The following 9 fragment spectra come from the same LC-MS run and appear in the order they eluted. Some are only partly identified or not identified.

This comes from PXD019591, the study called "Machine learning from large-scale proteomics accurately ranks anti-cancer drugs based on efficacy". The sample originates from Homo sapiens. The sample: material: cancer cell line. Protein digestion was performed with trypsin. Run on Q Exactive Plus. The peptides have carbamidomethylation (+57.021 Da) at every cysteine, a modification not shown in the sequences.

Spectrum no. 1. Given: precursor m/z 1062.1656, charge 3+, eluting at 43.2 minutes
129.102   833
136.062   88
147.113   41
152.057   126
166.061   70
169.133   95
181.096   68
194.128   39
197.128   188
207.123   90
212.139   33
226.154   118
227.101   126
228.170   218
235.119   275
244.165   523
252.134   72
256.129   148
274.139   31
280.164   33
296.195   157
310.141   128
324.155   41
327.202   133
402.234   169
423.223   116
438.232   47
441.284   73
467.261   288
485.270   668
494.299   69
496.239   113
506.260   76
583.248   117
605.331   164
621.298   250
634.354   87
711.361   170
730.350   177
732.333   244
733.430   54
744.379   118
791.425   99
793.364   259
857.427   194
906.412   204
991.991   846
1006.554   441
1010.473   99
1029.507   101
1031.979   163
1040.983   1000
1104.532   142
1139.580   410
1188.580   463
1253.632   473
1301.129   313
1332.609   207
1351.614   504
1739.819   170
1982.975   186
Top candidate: SSVKT[+79.9663]PEPVVPTAPEPHPTTSTDQPVT[+79.9663]PK (good)
PTMs: phosphorylation on T5 and phosphorylation on T27
Elemental formula: C133H216N34O52P2
Intensity explained: 79%
Assigned peaks: 129.102 y1-H2O+, 147.113 y1+, 169.133 int. PV-CO, 197.128 int. PV, 207.123 int. PH-CO, 226.154 y2-H2O+, 227.101 int. PE, 228.170 int. VK, 235.119 int. PH, 244.165 y2+, 256.129 b3-H2O+, 274.139 b3+, 296.195 int. PVV, 324.155 int. PEP, 327.202 y3-H3PO4+, 402.234 b4+, 423.223 int. PEPV, 485.270 b5-H3PO4+, 494.299 int. PVVPT, 496.239 int. PTAPE, 583.248 b5+, 621.298 y5+, 711.361 b7-H3PO4+, 732.333 y6-NH3+, 744.379 y14-H3PO4++, 793.364 y14++, 857.427 y16-H3PO4++, 991.991 y19-H3PO4++, 1006.554 b10-H3PO4+, 1029.507 precursor-H3PO4+++, 1031.979 y19-H2O++, 1040.983 y19++, 1104.532 b10+, 1139.580 y22-H3PO4++, 1188.580 y22++, 1253.632 y12-H3PO4+, 1351.614 y12+, 1982.975 y19-H3PO4+

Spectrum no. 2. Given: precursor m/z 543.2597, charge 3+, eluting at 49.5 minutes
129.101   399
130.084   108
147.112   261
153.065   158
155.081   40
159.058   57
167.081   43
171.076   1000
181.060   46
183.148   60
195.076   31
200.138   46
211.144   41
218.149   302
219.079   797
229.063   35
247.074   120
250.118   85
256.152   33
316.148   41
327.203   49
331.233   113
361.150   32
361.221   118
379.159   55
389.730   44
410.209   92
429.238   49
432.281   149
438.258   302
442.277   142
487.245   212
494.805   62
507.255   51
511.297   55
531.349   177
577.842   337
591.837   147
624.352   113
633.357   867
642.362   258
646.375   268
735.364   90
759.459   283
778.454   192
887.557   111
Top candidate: DMES[+79.9663]PTKLDVTLAK (firm)
PTMs: phosphorylation on S4
Elemental formula: C66H115N16O27PS
Intensity explained: 49%
Assigned peaks: 129.101 y1-H2O+, 130.084 y1-NH3+, 147.112 y1+, 200.138 y2-H2O+, 218.149 y2+, 219.079 a2+, 229.063 b2-H2O+, 247.074 b2+, 316.148 int. DVT, 327.203 int. PTK, 331.233 y3+, 432.281 y4+, 494.805 y9++, 531.349 y5+, 577.842 y11-H3PO4++, 642.362 y12-H3PO4++, 646.375 y6+, 759.459 y7+, 887.557 y8+

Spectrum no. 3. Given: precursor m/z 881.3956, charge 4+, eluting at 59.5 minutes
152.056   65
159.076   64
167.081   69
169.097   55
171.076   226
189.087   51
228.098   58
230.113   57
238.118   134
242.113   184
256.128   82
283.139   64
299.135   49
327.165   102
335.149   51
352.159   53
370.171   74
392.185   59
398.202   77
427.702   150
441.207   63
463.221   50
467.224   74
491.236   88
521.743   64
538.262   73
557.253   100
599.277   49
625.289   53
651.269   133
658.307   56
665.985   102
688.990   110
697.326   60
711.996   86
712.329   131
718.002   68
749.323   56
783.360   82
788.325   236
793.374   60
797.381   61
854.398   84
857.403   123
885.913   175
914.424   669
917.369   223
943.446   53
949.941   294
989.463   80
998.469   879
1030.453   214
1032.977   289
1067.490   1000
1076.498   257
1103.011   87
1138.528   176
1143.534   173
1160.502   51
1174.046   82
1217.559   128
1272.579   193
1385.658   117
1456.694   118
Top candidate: STAPSAAASASASAAASS[+79.9663]PAGGGAEALELLEHCGVCR (good)
PTMs: phosphorylation on S18
Elemental formula: C139H229N44O57PS2
Intensity explained: 62%
Assigned peaks: 159.076 int. SA, 169.097 int. AP, 171.076 b2-H2O+, 189.087 b2+, 230.113 int. SAA, 238.118 int. APS-H2O, 242.113 b3-H2O+, 256.128 int. APS, 283.139 int. PAGG, 327.165 int. APSA, 335.149 y2+, 398.202 int. PSAAA, 491.236 y4+, 651.269 y5+, 665.985 y19+++, 788.325 y6+, 793.374 y13++, 797.381 b10-H2O+, 857.403 y15++, 885.913 y16++, 914.424 y17++, 917.369 y7+, 949.941 y18++, 989.463 y19-H2O++, 998.469 y19++, 1030.453 y8+, 1032.977 y20-H3PO4++, 1076.498 y21-H3PO4++, 1143.534 y9+, 1272.579 y10+, 1385.658 y11+, 1456.694 y12+

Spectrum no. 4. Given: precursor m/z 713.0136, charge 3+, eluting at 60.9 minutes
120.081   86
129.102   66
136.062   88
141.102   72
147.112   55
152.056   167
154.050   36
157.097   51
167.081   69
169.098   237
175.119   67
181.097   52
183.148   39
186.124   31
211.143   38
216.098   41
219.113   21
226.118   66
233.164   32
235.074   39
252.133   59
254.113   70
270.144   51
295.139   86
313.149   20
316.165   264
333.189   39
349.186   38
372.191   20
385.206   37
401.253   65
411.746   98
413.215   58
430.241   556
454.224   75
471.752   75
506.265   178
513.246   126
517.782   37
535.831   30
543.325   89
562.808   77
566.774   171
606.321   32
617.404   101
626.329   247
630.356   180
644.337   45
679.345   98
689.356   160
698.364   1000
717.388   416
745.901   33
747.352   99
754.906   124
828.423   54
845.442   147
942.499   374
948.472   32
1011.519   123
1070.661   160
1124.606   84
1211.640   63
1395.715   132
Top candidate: GGTPAFLPSSLS[+79.9663]PQSSLPASR (firm)
PTMs: phosphorylation on S12
Elemental formula: C90H146N25O33P
Intensity explained: 75%
Assigned peaks: 120.081 imm(F), 141.102 int. PA-CO, 169.098 int. PA, 175.119 y1+, 183.148 int. LP-CO, 211.143 int. LP, 216.098 b3+, 219.113 int. AF, 226.118 int. PQ, 252.133 int. TPA-H2O, 270.144 int. TPA, 295.139 b4-H2O+, 313.149 b4+, 316.165 y3-NH3+, 333.189 y3+, 385.206 int. LPSS, 413.215 y4-NH3+, 430.241 y4+, 471.752 y9++, 506.265 y10-H3PO4++, 513.246 b6-H2O+, 543.325 y5+, 562.808 y11-H3PO4++, 606.321 y12-H3PO4++, 626.329 b7-H2O+, 630.356 y6+, 644.337 b7+, 698.364 y14-H3PO4++, 717.388 y7+, 747.352 y14++, 754.906 y15-H3PO4++, 828.423 b9+, 845.442 y8+, 942.499 y9+, 1011.519 y10-H3PO4+, 1124.606 y11-H3PO4+, 1211.640 y12-H3PO4+, 1395.715 y14-H3PO4+

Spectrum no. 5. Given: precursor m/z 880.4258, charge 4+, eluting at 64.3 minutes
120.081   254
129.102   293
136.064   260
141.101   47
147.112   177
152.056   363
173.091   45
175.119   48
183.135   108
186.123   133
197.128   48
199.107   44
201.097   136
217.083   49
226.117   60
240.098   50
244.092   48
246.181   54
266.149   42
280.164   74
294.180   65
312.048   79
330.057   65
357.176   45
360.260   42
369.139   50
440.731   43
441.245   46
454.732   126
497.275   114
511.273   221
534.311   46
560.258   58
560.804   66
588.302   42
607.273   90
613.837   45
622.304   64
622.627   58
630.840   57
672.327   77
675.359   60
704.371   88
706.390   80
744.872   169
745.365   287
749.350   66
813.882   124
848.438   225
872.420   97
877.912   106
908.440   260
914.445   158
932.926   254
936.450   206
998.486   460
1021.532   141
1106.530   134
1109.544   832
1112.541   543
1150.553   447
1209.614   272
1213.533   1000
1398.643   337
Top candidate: LS[+79.9663]GSARPQELVGTFIQQEVGKPEDEASGSFFK (tentative); alternatively LSGS[+79.9663]ARPQELVGTFIQQEVGKPEDEASGSFFK (tentative)
These differ only in where the modification sits.
Assigned peaks under the best match: 120.081 imm(F), 129.102 y1-H2O+, 147.112 y1+, 294.180 y2+, 357.176 int. QEV, 441.245 y3+, 454.732 b9-H3PO4++, 511.273 b10-H3PO4++, 560.258 b10++, 560.804 b11-H3PO4++, 607.273 y11++, 672.327 y6+, 749.350 y14++, 813.882 y15++, 872.420 y8+, 877.912 y16++, 932.926 y17-H2O++, 998.486 y18++, 1021.532 b10-H3PO4+, 1213.533 y11+, 1398.643 y13+

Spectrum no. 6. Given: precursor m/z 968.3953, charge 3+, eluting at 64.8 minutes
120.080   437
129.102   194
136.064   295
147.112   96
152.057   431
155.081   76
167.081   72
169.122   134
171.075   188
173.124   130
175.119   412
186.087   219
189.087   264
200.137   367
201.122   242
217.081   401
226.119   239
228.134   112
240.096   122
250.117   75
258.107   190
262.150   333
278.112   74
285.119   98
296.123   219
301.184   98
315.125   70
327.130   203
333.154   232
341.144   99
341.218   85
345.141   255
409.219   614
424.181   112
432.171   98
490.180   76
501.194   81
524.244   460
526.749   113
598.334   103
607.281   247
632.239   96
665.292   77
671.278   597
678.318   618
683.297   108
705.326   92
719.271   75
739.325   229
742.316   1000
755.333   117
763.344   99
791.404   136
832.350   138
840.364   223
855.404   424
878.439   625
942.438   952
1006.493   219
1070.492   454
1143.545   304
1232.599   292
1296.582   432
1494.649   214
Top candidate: SEQSSMSIEFGQES[+79.9663]PEQSLAM[+15.9949]DFSR (good)
PTMs: phosphorylation on S14 and oxidation on M21
Elemental formula: C116H180N31O50PS2
Intensity explained: 70%
Assigned peaks: 120.080 imm(F), 175.119 y1+, 186.087 int. GQ, 189.087 a2+, 201.122 int. SI, 217.081 b2+, 240.096 int. EQ-H2O, 258.107 int. EQ, 262.150 y2+, 327.130 b3-H2O+, 333.154 int. FGQ, 345.141 b3+, 409.219 y3+, 432.171 b4+, 501.194 b5-H2O+, 524.244 y4+, 526.749 y9-H2O++, 607.281 y5-CH4SO+, 632.239 b6-H2O+, 671.278 y5+, 678.318 y6-CH4SO+, 719.271 b7-H2O+, 742.316 y6+, 791.404 y7-CH4SO+, 832.350 b8-H2O+, 840.364 y15-H3PO4++, 855.404 y7+, 878.439 y8-CH4SO+, 942.438 y8+, 1006.493 y9-CH4SO+, 1070.492 y9+, 1296.582 y11+, 1494.649 y13-H3PO4+

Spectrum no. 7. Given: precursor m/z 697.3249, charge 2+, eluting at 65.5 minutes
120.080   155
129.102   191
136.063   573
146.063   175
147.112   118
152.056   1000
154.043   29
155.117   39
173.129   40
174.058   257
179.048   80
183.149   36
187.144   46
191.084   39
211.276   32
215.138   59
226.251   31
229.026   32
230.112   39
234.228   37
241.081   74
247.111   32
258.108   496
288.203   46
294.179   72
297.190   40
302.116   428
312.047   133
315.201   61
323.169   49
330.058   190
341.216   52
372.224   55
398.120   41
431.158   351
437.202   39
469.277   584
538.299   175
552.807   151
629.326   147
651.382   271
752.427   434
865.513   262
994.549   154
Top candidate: [+42.0106]-MQELTLS[+79.9663]PGPAK (firm)
PTMs: acetylation on the N-terminus and phosphorylation on S7
Elemental formula: C57H97N14O22PS
Intensity explained: 58%
Assigned peaks: 129.102 y1-H2O+, 146.063 a1+, 147.112 y1+, 174.058 b1+, 187.144 int. LT-CO, 215.138 int. LT, 230.112 int. QE-CO, 258.108 int. QE, 297.190 y3-H2O+, 302.116 b2+, 315.201 y3+, 323.169 int. PGPA, 372.224 y4+, 431.158 b3+, 469.277 y5+, 538.299 y6-H3PO4+, 651.382 y7-H3PO4+, 752.427 y8-H3PO4+, 865.513 y9-H3PO4+, 994.549 y10-H3PO4+

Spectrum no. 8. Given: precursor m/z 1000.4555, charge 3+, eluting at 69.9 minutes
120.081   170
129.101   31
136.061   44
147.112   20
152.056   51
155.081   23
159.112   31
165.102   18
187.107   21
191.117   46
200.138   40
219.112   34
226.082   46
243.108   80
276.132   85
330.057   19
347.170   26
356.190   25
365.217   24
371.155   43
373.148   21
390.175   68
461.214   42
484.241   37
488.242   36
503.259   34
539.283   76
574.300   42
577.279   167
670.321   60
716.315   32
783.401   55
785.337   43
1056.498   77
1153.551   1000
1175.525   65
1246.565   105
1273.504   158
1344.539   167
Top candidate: SVEERDS[+79.9663]GSFVAFQNIPGSELMSSFAK (fair); alternatively SVEERDSGS[+79.9663]FVAFQNIPGSELMSSFAK (speculative)
These differ only in where the modification sits.
Assigned peaks under the best match: 120.081 imm(F), 129.101 y1-H2O+, 147.112 y1+, 155.081 int. PG, 159.112 a2+, 187.107 b2+, 191.117 int. AF-CO, 200.138 y2-H2O+, 219.112 int. AF, 243.108 int. QN, 276.132 int. FQ, 347.170 int. AFQ, 356.190 int. QNI, 365.217 y3+, 371.155 int. PGSE, 390.175 int. FQN, 461.214 int. AFQN, 484.241 int. PGSEL, 503.259 int. FQNI, 539.283 y5+, 577.279 y11++, 670.321 y6+, 716.315 b6+, 783.401 y7+, 785.337 b7-H3PO4+, 1056.498 y10+, 1153.551 y11+, 1175.525 b11-H3PO4+, 1246.565 b12-H3PO4+, 1273.504 b11+, 1344.539 b12+

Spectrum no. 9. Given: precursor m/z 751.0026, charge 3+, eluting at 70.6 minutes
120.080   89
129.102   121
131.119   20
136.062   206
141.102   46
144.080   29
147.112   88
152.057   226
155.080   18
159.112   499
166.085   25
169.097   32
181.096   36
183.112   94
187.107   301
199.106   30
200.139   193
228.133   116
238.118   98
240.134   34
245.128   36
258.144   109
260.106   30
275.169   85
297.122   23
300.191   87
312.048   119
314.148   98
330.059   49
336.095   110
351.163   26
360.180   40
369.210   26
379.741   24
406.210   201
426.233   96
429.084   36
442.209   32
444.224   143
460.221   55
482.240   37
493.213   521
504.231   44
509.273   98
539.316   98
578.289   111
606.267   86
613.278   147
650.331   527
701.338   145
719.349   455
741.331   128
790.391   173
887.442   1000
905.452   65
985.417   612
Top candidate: SVLCST[+79.9663]PTINIPAS[+79.9663]PFMQK (tentative); alternatively SVLCS[+79.9663]TPTINIPAS[+79.9663]PFMQK (speculative); alternatively SVLCSTPT[+79.9663]INIPAS[+79.9663]PFMQK (speculative)
These differ only in where the modification sits.
Assigned peaks under the best match: 120.080 imm(F), 129.102 y1-H2O+, 147.112 y1+, 159.112 a2+, 169.097 b2-H2O+, 181.096 int. PT-H2O, 187.107 b2+, 199.106 int. PT, 200.139 int. IN-CO, 228.133 int. IN, 245.128 int. PF, 258.144 y2-NH3+, 260.106 int. MQ, 275.169 y2+, 300.191 b3+, 336.095 int. PAS[+79.9663], 360.180 y6-H3PO4++, 406.210 y3+, 426.233 int. PTIN, 429.084 int. CST[+79.9663], 442.209 b4-H2O+, 444.224 y8-H3PO4++, 460.221 b4+, 493.213 y8++, 539.316 int. PTINI, 650.331 y5+, 719.349 y6-H3PO4+, 790.391 y7-H3PO4+, 887.442 y8-H3PO4+, 985.417 y8+